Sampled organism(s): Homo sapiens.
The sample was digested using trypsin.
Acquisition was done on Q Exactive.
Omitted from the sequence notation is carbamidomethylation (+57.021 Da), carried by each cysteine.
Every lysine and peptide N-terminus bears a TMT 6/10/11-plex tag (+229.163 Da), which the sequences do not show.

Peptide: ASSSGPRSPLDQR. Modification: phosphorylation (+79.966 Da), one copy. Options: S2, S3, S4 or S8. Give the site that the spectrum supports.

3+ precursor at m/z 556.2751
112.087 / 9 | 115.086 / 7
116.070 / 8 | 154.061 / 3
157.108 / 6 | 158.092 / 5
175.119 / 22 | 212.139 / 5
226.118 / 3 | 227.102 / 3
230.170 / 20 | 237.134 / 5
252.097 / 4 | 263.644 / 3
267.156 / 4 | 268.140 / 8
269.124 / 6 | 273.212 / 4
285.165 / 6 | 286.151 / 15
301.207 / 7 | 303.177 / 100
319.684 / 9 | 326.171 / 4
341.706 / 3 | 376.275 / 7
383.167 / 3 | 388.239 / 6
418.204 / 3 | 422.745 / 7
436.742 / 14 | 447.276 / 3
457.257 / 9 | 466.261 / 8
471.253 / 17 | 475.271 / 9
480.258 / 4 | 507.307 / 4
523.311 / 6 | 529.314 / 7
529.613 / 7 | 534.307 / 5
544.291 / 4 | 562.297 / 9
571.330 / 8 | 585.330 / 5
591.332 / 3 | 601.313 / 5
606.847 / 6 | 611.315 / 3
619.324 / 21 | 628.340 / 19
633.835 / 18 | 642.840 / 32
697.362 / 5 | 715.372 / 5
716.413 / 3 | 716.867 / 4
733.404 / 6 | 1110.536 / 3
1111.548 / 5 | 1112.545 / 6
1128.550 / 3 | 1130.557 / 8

Judged by b7^2 at 436.742, b4 at 562.297 and b5 at 619.324, the fit is to S8 and not to S4. When tested against b7^2 at 436.742, b4 at 562.297 and b5 at 619.324, the placement at S8 holds and the placement at S3 does not. S8 accounts for b7^2 at 436.742, b4 at 562.297 and b5 at 619.324, which S2 cannot do. With the modification at S8, the peptide reads ASSSGPRS(+79.97)PLDQR.

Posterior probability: 99%
What each peak is: 112.087 immonium R-NH3 | 157.108 y1-H2O | 158.092 y1-NH3 | 175.119 y1 | 230.170 cleaved tag | 273.212 a1 | 285.165 y2-H2O | 286.151 y2-NH3 | 301.207 b1 | 303.177 y2 | 326.171 internal PLD | 388.239 b2 | 418.204 y3 | 436.742 b7^2 | 447.276 a3 | 457.257 b3-H2O | 471.253 b8-H3PO4^2 | 475.271 b3 | 534.307 a4 | 544.291 b4-H2O | 562.297 b4 | 591.332 a5 | 601.313 b5-H2O | 611.315 y5-NH3 | 619.324 b5 | 628.340 y5 | 633.835 b11-H3PO4^2 | 697.362 y6-H3PO4